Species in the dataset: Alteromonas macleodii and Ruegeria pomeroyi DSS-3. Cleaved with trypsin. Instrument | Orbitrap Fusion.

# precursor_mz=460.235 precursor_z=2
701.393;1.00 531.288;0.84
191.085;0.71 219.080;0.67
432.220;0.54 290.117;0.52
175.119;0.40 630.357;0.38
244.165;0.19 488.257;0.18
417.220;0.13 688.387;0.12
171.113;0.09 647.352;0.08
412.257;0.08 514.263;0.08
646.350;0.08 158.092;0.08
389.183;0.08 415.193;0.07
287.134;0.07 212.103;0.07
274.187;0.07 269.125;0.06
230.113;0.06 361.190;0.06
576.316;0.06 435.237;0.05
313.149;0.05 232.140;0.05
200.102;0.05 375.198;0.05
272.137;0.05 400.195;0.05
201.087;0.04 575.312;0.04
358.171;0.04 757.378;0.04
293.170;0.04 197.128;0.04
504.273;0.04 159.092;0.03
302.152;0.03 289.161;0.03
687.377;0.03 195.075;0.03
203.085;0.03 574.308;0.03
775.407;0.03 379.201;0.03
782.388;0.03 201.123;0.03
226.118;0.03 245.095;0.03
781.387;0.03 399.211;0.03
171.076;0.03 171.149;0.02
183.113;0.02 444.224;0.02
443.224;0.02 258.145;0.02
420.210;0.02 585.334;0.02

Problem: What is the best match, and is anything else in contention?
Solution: SMAVVGAER
Confidence in the match: 0.99

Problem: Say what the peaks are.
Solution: 175.119: y1; 375.198: y3; 432.220: y4; 531.288: y5; 630.357: y6; 701.393: y7; 219.080: b2; 290.117: b3; 389.183: b4; 488.257: b5; 158.092: y1-17; 287.134: y2-17; 358.171: y3-17; 415.193: y4-17; 514.263: y5-17; 191.085: a2; 361.190: a4; 171.113: internal-AV; 201.087: internal-AE; 203.085: internal-MA; 302.152: internal-MAV

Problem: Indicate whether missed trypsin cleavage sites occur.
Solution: Missed cleavages: none.